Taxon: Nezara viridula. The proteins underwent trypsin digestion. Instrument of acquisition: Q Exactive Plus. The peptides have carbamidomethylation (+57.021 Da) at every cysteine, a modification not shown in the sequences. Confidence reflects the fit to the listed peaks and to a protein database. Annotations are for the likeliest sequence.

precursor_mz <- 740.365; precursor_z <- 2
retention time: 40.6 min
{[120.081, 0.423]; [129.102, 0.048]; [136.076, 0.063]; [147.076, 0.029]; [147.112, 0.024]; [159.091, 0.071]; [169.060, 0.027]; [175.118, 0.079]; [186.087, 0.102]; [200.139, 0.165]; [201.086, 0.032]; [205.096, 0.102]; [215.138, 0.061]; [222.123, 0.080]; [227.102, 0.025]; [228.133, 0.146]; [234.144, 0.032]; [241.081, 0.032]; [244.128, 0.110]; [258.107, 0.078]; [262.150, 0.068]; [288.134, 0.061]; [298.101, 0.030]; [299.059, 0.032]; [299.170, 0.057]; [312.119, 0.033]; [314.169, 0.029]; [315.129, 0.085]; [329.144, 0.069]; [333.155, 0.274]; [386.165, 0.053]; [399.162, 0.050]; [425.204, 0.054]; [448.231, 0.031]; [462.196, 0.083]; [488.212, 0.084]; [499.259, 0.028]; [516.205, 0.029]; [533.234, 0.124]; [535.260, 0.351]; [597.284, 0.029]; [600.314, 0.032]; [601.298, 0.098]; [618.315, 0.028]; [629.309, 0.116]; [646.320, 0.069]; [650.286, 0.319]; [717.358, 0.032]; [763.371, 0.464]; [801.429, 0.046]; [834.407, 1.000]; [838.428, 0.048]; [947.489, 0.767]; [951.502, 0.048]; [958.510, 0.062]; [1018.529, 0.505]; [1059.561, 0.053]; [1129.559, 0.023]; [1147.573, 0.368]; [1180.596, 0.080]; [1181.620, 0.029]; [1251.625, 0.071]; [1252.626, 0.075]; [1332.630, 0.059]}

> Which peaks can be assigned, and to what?
175.118 y1 | 262.150 y2 | 448.231 y3 | 535.260 y4 | 650.286 y5 | 763.371 y6 | 834.407 y7 | 947.489 y8 | 1018.529 y9 | 1147.573 y10 | 205.096 b2 | 333.155 b3 | 462.196 b4 | 533.234 b5 | 646.320 b6 | 717.358 b7 | 1129.559 y10-18 | 629.309 y11-18^2 | 516.205 b5-17 | 186.087 internal GQ | 201.086 internal EA | 258.107 internal QE | 314.169 internal EAL | 315.129 internal GQE | 329.144 internal QEA | 386.165 internal GQEA | 120.081 imm(F) | 159.091 imm(W)

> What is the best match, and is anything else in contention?
FGQEALALDSWSR (prob. 99%)

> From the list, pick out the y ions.
y1, y2, y3, y4, y5, y6, y7, y8, y9 and y10.